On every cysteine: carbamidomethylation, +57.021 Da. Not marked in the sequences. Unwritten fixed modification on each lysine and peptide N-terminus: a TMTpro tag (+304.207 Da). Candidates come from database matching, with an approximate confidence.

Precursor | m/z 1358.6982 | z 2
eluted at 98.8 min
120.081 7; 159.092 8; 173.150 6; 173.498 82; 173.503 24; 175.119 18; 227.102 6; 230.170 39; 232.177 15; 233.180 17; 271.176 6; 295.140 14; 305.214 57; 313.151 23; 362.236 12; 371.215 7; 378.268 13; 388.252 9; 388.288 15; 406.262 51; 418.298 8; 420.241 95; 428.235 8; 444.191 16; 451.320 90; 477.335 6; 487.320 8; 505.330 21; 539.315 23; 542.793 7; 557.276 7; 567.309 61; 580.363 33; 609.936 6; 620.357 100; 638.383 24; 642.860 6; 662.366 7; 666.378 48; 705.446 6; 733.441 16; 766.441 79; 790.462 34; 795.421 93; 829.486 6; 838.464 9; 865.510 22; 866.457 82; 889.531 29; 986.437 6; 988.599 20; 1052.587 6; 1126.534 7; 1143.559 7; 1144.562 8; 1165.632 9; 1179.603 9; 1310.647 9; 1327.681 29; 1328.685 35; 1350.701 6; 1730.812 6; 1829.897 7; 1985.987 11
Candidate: DFVEAPSQMLENWVWEK, probability 0.99
Mass error: -1.7 ppm; Intensity explained: 52%; Bonds covered: 10 of 16; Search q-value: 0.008; Protein's organism: Rattus norvegicus; Measured neutral mass: 2715.382 Da
Peak labels: 451.320 (y1), 580.363 (y2), 766.441 (y3), 865.510 (y4), 1165.632 (y6), 420.241 (b1), 567.309 (b2), 666.378 (b3), 795.421 (b4), 866.457 (b5), 539.315 (a2), 638.383 (a3), 838.464 (a5), 295.140 (internal-PSQ-H2O), 313.151 (internal-PSQ), 444.191 (internal-PSQM), 557.276 (internal-PSQML), 120.081 (immonium F), 159.092 (immonium W), 305.214 (intact tag)
Probably mixed in: TVDIGVVSAEDALNYGFSGVMLR, charge 2, m/z 1359.21; its peaks: 175.119 (y1), 505.330 (b2), 620.357 (b3), 662.366 (y6), 733.441 (b4), 790.462 (b5), 889.531 (b6), 988.599 (b7), 1143.559 (y10), 1327.681 (y12)

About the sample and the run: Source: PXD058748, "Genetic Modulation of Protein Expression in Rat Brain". The biological material was derived from Rattus norvegicus. The sample: material: whole brain. Cleavage enzyme: trypsin. For these measurements the instrument was Orbitrap Fusion and fragmentation was done by HCD.